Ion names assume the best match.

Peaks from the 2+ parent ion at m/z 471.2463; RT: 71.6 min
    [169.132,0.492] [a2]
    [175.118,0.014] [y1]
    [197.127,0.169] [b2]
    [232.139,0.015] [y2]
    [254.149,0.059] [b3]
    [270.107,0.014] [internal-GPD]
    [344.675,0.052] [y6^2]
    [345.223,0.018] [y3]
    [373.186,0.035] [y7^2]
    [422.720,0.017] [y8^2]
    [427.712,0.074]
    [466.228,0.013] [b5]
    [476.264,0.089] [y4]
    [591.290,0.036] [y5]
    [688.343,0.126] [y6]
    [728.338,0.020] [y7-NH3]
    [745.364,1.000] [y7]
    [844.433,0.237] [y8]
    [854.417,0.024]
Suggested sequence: PVGPDMLGR
Est. probability: 99%
Chemical formula: C40H68N12O12S; Precursor mass error: -2.1 ppm; Intensity explained: 96%; Observed mass: 940.478 Da; Termini: one end was not made by the enzyme; Stretches of unproven order: none

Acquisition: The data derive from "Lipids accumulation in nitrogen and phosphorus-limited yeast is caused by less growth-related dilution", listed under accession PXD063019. Organisms in this study: Yarrowia lipolytica and Rhodotorula toruloides. Conditions of this sample: strain: IFO0880; material: cells; method: label-free data-dependent acquisition, Orbitrap Fusion Lumos. Protein cleavage by trypsin. Peptide fragmentation: HCD.